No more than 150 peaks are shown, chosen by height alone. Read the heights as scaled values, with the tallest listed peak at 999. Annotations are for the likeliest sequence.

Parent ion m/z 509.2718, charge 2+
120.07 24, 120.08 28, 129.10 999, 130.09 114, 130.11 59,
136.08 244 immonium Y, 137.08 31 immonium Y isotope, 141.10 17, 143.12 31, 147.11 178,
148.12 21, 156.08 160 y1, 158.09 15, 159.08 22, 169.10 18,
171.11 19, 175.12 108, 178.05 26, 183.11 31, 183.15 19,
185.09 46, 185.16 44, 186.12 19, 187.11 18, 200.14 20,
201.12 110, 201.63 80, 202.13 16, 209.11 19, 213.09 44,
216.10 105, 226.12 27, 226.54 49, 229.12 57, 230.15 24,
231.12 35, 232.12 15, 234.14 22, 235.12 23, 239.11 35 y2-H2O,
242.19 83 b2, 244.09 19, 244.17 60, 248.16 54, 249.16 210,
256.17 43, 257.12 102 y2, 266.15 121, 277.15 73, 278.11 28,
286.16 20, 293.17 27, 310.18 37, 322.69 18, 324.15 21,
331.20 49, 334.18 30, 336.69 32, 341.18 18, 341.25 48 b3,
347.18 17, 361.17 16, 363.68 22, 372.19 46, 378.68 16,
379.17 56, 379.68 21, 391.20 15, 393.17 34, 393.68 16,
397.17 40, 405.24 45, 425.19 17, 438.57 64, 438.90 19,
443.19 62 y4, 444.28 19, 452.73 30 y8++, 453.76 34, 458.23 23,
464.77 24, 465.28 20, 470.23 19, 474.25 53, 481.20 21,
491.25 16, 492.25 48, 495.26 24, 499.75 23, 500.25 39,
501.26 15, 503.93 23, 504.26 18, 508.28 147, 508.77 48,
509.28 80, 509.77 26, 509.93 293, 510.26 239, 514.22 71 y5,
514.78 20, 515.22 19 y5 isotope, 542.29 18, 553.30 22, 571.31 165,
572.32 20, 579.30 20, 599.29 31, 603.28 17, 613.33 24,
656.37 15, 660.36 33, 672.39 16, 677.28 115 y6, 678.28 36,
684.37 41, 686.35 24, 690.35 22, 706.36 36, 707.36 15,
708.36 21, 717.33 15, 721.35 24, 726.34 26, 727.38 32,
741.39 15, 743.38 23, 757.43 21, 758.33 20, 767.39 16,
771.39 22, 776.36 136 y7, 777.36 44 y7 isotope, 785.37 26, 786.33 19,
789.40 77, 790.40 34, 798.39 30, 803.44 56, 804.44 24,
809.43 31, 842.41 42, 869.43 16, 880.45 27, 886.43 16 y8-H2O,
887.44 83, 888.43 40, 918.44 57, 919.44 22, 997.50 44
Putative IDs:
* LKVYAGETH, 0.99
Mods: none
Molecular formula: C46H72N12O14
Share of listed intensity explained: 16%
Cleavages seen: 7 of 8
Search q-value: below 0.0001
Observed mass: 1016.529 Da

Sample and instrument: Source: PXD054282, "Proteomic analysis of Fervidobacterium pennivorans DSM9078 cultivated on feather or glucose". Sample from Fervidobacterium pennivorans DSM 9078. Cleaved with trypsin. Mass spectrometer: Orbitrap Exploris 480.